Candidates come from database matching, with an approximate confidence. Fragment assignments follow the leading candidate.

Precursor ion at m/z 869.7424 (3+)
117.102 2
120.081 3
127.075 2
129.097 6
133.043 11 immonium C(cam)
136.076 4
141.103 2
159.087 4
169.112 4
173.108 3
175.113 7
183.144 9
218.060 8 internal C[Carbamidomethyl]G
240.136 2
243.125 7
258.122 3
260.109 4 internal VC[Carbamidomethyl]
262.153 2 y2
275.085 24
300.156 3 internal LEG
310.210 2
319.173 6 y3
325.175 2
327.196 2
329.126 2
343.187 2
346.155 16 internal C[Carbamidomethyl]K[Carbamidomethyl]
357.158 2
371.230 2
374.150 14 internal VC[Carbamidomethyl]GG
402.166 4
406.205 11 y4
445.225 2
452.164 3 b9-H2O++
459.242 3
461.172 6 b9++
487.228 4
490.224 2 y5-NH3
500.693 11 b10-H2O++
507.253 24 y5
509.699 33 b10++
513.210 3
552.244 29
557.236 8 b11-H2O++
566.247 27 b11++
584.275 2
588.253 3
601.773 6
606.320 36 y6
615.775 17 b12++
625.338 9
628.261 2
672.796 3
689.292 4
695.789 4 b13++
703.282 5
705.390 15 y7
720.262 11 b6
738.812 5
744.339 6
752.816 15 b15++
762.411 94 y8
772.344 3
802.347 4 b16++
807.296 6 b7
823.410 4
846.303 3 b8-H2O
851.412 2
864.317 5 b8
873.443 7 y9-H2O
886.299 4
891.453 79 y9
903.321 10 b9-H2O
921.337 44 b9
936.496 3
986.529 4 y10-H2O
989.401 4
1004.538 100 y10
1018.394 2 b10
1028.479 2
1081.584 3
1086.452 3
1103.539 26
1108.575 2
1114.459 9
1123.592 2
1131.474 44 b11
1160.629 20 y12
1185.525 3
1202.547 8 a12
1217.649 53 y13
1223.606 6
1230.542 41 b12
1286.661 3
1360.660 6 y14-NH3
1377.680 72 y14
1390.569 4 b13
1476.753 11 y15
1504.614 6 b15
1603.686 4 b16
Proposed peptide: DSC[Carbamidomethyl]K[Carbamidomethyl]GDSGGPLVC[Carbamidomethyl]GGVLEGVVTSGSR (0.45) or DSC[Carbamidomethyl]KGD[Carbamidomethyl]SGGPLVC[Carbamidomethyl]GGVLEGVVTSGSR (0.10) or D[Carbamidomethyl]SC[Carbamidomethyl]KGDSGGPLVC[Carbamidomethyl]GGVLEGVVTSGSR (0.10) or [Carbamidomethyl]-DSC[Carbamidomethyl]KGDSGGPLVC[Carbamidomethyl]GGVLEGVVTSGSR (0.05)
These differ only in where the modification sits.
Precursor neutral mass: 2606.205 Da

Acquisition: Sample origin: Homo sapiens. Experimental condition: material: amniotic fluid. Enzyme: trypsin. Instrument of acquisition: Orbitrap Exploris 480.